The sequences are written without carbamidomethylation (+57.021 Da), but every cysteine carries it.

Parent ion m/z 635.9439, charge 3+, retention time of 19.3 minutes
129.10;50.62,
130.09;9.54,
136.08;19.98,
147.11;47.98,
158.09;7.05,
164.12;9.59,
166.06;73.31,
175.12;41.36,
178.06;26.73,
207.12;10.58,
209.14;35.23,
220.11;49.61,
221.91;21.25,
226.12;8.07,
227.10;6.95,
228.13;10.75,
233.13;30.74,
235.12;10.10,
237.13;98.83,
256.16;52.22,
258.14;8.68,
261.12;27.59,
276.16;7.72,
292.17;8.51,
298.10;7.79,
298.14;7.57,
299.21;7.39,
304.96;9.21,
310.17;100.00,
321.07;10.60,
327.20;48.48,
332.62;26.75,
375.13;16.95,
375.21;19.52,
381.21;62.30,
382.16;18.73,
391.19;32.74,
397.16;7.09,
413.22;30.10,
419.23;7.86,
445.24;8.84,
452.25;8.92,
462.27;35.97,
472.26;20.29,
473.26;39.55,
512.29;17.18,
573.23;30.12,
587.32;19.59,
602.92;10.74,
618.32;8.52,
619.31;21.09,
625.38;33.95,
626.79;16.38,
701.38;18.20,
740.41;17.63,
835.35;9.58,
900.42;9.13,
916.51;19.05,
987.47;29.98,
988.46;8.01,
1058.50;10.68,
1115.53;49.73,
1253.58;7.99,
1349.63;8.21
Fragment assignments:
y1 +R: 175.12
y3 +HT: 413.22
y4 +V: 512.29
y5 +L: 625.38
y6 +D: 740.41
y7 +C: 900.42
y8 +S: 987.47
y9 +A: 1058.50
y10 +G: 1115.53
y11²⁺ +H: 626.79
y12 +P: 1349.63
y14²⁺ +CC: 835.35
y15³⁺ +H: 602.92
b2 +VH: 237.13
b3 +C: 397.16
y1-NH3: 158.09
a2: 209.14
Best candidate: VHCCPHGASCDLVHTR, probability 99%
Modifications: only the fixed ones
Calculated monoisotopic mass: 1904.8192 Da
Protein's organism: Mus musculus
Neutral mass: 1904.810 Da

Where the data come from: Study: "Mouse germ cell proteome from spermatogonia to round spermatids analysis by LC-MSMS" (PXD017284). The sample comes from Mus musculus. Proteomic profiling of mouse male germ cells isolated at nine sub-stages of spermatogenesis, from spermatogonia through meiosis to round spermatids. Each sample's peptides were split into five high-pH fractions and each fraction was analysed three times. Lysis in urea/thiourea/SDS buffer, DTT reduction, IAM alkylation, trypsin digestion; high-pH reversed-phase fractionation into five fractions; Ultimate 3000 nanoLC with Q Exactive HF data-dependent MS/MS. Sample details: material: male germ cells; fraction: fraction 2. The peptides come from proteins digested with trypsin. The spectra come from Q Exactive HF, and fragmentation was by HCD.